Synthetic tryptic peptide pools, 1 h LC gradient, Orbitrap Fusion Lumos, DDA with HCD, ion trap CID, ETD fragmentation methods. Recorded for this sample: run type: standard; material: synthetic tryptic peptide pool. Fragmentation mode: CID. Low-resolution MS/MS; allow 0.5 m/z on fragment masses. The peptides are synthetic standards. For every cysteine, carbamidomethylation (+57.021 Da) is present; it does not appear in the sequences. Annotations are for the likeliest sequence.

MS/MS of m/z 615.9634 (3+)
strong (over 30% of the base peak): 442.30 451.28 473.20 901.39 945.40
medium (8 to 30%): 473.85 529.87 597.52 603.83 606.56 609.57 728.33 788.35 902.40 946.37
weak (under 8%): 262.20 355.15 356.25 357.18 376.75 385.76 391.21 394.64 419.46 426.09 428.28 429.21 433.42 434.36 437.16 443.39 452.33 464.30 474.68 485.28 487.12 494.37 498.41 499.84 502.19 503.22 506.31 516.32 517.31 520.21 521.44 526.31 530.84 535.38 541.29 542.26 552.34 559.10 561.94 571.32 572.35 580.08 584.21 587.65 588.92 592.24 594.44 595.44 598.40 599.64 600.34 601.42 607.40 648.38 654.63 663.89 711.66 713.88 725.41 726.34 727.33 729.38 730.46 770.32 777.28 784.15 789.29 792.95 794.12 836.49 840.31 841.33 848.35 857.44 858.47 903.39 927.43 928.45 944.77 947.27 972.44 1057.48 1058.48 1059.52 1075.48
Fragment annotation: 262.20 y2, 391.21 y3, 442.30 b8-H2O^2+, 451.28 b8^2+, 473.20 y8^2+, 499.84 b9^2+, 502.19 y4-H2O, 520.21 y4, 529.87 y9^2+, 535.38 b10^2+, 648.38 y5, 663.89 b12^2+, 728.33 b13^2+, 770.32 b7-H2O, 777.28 y6, 788.35 b7, 789.29 b7 isotope, 792.95 b14^2+, 848.35 y7, 901.39 b8, 902.40 b8 isotope, 945.40 y8, 946.37 y8 isotope, 1058.48 y9, 1059.52 y9 isotope
Interpretation: RPM(ox)GQTTLPAEQEESR, near certain, 98%
Mods: oxidation on M3; Intensity explained: 66%; Bond coverage: 8 of 15; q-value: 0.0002; Precursor neutral mass: 1844.868 Da; Residues the ladder does not order: R1-T7, S15-R16